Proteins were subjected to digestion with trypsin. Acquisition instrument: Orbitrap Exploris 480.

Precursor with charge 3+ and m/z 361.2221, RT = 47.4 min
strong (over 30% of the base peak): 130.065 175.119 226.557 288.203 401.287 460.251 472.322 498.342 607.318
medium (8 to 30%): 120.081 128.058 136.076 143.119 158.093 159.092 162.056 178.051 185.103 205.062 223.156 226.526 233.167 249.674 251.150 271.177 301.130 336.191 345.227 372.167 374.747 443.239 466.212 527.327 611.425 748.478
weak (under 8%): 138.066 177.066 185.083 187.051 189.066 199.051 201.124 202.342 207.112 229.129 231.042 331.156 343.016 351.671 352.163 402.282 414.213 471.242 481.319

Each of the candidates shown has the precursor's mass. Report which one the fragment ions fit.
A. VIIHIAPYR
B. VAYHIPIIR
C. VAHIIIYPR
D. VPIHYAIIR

B = VAYHIPIIR. How many b and y ions does each candidate match? 1 for A, 9 for B, 1 for C and 4 for D.

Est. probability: 99%
Annotated peaks:
mz,ion
175.119,y1
288.203,y2
401.287,y3
498.342,y4
249.674,y4++
611.425,y5
748.478,y6
374.747,y6++
471.242,b4
158.093,y1-NH3
271.177,y2-NH3
481.319,y4-NH3
143.119,a2
443.239,a4
372.167,int. AYH
414.213,int. YHI
136.076,imm. Y